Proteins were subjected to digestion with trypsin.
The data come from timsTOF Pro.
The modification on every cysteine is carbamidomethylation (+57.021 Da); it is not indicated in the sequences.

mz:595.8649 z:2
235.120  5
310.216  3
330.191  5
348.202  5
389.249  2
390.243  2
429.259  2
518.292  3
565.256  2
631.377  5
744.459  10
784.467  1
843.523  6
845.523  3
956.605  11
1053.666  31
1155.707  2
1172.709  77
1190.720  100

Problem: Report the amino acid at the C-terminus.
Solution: That is arginine (R).

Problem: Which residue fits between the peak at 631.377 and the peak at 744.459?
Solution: The gap comes to 113.082. The residue that fits is leucine or isoleucine (L/I), residue mass 113.084.

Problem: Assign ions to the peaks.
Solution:
- 389.249: y3
- 518.292: y4
- 631.377: y5
- 744.459: y6
- 843.523: y7
- 956.605: y8
- 1053.666: y9
- 235.120: b2
- 348.202: b3
- 330.191: b3-H2O
- 429.259: b4-H2O
- 784.467: b7-H2O
- 1190.720: precursor

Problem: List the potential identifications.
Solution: {"HPLVLLETIR": "almost certain, 99%"}

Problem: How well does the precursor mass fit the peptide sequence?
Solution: Calculated m/z: 595.8664; error: -2.6 ppm.

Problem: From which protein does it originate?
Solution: Transcriptional regulator, TetR family (Amuc_1058, B2UQZ9), residues 126 to 135.